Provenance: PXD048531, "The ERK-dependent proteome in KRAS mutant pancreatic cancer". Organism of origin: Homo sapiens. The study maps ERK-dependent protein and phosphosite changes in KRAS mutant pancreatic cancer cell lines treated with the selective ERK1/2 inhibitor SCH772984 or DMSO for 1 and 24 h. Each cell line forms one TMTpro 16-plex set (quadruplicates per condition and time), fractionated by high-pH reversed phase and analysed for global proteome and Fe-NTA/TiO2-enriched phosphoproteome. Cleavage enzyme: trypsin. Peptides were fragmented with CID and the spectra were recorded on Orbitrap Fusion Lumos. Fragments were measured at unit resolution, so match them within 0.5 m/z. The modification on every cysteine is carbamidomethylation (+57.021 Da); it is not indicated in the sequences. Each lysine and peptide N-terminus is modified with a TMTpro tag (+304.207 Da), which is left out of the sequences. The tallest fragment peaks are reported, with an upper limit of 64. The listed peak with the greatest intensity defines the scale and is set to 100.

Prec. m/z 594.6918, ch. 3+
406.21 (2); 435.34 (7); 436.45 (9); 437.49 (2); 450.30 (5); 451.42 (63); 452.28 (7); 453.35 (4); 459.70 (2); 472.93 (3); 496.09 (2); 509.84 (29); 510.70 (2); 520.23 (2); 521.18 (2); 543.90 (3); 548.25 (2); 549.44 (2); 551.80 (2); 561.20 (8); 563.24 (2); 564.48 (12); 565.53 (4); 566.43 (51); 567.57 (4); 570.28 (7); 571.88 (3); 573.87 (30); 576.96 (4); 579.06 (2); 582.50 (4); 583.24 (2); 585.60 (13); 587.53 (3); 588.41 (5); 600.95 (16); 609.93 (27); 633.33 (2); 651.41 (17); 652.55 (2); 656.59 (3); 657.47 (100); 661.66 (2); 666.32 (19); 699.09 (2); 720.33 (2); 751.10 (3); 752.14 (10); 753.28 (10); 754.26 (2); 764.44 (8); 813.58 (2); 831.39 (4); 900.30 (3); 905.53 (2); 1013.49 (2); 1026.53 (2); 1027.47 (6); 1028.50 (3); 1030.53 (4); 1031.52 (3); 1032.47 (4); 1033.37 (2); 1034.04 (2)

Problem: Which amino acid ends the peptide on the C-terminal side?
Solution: Lysine, K.

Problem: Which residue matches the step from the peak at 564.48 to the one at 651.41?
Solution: A gap of 86.93 fits serine (S), residue mass 87.03.

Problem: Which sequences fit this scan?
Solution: NETQQIISLK
Probability correct: 99%

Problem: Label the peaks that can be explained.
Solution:
657.47	b9-H2O²⁺
451.42	y1
566.43	b7²⁺
509.84	b6²⁺
609.93	b8²⁺
666.32	b9²⁺
651.41	y3
600.95	b8-H2O²⁺
564.48	y2
764.44	y4
452.28	y1 M+1
565.53	y2 M+1
548.25	b2
652.55	y3 M+1
905.53	b5

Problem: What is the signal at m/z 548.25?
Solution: m/z 548.25 is b2: the first 2 residues (NE), charge 1+.